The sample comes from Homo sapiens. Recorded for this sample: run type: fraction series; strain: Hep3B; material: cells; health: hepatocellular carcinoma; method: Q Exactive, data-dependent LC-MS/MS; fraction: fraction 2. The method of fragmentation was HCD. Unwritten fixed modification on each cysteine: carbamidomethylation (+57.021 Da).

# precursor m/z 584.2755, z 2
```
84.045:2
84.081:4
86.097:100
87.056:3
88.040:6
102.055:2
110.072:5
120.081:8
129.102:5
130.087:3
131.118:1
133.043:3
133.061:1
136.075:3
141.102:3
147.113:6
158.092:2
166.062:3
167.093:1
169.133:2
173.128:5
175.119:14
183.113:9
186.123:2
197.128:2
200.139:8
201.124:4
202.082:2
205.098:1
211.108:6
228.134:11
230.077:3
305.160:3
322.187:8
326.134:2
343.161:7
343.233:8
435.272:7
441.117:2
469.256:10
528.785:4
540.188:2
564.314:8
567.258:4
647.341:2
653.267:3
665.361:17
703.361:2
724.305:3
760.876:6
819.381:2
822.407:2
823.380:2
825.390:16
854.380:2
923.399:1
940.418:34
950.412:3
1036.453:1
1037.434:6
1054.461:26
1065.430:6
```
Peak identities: {"y1": 175.119, "y2": 322.187, "y3": 435.272, "y4": 564.314, "y5": 665.361, "y6": 825.390, "y7": 940.418, "y8": 1054.461, "b2": 228.134, "b3": 343.161, "y1-NH3": 158.092, "y2-NH3": 305.160, "y7-NH3": 923.399, "y8-H2O": 1036.453, "y8-NH3": 1037.434, "b2-NH3": 211.108, "b3-NH3": 326.134, "a2": 200.139, "int(ND-CO)": 202.082, "int(ND)": 230.077, "imm E-H2O": 84.045, "imm L/I": 86.097, "imm N": 87.056, "imm D": 88.040, "imm E": 102.055, "imm F": 120.081, "imm C(cam)": 133.043}
Interpretation: INDCTELFR (0.99)
Modifications: only the fixed ones; Calculated mass: 1166.5390 Da; From protein: E3 UFM1-protein ligase 1 (UFL1, O94874); Residues: 369-377; Organism: Homo sapiens; Precursor neutral mass: 1166.536 Da